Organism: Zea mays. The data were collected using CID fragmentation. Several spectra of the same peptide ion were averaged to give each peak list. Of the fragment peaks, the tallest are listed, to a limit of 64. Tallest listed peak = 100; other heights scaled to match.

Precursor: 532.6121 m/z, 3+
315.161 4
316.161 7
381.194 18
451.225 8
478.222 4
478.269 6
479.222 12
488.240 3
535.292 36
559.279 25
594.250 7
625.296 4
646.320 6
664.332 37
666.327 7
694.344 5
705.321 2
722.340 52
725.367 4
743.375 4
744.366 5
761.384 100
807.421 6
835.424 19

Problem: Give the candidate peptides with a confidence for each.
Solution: KDPFAYLPEGFVGR
Probability: 99%

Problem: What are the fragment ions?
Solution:
* 761.38 = y7
* 722.34 = b6
* 664.33 = y6
* 535.29 = y5
* 559.28 = b5
* 835.42 = b7
* 381.19 = y7^2+
* 479.22 = internal PFAY
* 316.16 = internal PFA
* 478.27 = y4
* 646.32 = y6-H2O
* 807.42 = a7
* 694.34 = a6
* 744.37 = y7-NH3
* 743.38 = y7-H2O
* 488.24 = b4
* 705.32 = b6-NH3